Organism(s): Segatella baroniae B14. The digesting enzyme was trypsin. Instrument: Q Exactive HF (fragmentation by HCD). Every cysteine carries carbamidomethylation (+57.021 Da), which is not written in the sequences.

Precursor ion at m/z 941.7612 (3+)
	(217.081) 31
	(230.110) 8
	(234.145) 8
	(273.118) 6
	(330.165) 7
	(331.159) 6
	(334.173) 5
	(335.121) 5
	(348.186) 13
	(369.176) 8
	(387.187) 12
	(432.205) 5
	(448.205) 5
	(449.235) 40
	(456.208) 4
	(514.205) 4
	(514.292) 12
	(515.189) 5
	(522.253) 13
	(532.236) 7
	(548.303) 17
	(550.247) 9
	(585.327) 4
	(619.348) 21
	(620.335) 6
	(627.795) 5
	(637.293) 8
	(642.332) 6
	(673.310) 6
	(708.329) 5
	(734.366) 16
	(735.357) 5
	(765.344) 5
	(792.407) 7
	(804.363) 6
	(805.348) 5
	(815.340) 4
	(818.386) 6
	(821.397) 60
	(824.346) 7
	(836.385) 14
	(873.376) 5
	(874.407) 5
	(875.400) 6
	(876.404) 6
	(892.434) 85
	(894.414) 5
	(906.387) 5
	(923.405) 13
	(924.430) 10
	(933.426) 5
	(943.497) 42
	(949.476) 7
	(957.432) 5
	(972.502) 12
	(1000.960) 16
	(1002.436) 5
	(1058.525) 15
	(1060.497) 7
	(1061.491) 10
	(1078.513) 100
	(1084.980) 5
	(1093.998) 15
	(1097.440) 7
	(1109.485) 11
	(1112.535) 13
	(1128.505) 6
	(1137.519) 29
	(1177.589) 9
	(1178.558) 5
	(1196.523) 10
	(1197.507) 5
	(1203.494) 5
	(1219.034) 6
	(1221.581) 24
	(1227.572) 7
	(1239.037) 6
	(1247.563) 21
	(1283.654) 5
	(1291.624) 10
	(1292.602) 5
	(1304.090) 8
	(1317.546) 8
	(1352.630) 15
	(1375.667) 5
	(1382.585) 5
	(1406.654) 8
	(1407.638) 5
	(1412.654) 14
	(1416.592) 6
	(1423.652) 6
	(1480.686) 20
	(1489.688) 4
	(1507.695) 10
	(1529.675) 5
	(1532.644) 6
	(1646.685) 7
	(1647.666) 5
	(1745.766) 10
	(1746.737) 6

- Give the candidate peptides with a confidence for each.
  {"SELGYSWSYDKTDNVWASDAVTNSK": "99%"}

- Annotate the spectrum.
  234.145 y2, 348.186 y3, 449.235 y4, 548.303 y5, 619.348 y6, 734.366 y7, 821.397 y8, 892.434 y9, 1078.513 y10, 1177.589 y11, 1291.624 y12, 1406.654 y13, 1507.695 y14, 957.432 y17^2, 1000.960 y18^2, 1093.998 y19^2, 1137.519 y20^2, 1219.034 y21^2, 1247.563 y22^2, 1304.090 y23^2, 217.081 b2, 330.165 b3, 387.187 b4, 550.247 b5, 1532.644 b13, 1646.685 b14, 1745.766 b15, 873.376 b15^2, 331.159 y3-17, 432.205 y4-17, 804.363 y8-17, 875.400 y9-17, 1060.497 y10-18, 1061.491 y10-17, 1489.688 y14-18, 1084.980 y19-18^2, 1128.505 y20-18^2, 1239.037 y22-17^2, 369.176 b4-18, 532.236 b5-18, 805.348 b7-18, 815.340 b14-17^2, 522.253 a5, 334.173 internal LGY, 876.404 y9-17 isotope